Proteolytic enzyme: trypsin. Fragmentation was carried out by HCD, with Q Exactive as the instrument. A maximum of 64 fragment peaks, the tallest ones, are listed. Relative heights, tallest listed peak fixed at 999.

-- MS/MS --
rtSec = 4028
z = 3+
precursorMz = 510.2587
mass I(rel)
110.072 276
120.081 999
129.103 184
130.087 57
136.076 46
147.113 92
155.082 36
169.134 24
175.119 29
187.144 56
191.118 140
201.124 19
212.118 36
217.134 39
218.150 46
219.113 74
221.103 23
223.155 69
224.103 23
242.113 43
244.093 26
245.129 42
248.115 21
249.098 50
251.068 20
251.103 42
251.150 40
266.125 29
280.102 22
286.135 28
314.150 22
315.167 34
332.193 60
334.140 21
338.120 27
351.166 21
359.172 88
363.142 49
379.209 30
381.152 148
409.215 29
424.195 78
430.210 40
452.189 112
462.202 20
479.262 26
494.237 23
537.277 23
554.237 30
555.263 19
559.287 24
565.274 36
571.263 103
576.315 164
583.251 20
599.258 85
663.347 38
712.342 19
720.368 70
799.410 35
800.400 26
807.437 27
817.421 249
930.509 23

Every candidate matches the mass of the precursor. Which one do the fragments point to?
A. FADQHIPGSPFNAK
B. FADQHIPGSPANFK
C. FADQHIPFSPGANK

A; FADQHIPGSPFNAK.

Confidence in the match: 99%
Peak assignments: 110.07 -> imm H, 120.08 -> imm F, 129.10 -> y_1-H2O, 130.09 -> y_1-NH3, 147.11 -> y_1, 155.08 -> int PG, 191.12 -> a_2, 201.12 -> y_2-NH3, 217.13 -> int PF-CO, 218.15 -> y_2, 219.11 -> b_2, 223.16 -> int HI-CO, 224.10 -> int PGS-H2O, 242.11 -> int PGS, 244.09 -> int DQ, 245.13 -> int PF, 251.15 -> int HI, 266.13 -> int QH, 315.17 -> y_3-NH3, 332.19 -> y_3, 334.14 -> b_3, 359.17 -> int PFN, 379.21 -> int QHI, 381.15 -> int DQH, 409.22 -> y_8++, 430.21 -> int PFNA, 452.19 -> int ADQH, 462.20 -> b_4, 479.26 -> y_4, 494.24 -> int DQHI, 559.29 -> y_5-NH3, 571.26 -> a_5, 576.32 -> y_5, 599.26 -> b_5, 663.35 -> y_6, 712.34 -> b_6, 720.37 -> y_7, 799.41 -> y_8-H2O, 800.40 -> y_8-NH3, 817.42 -> y_8, 930.51 -> y_9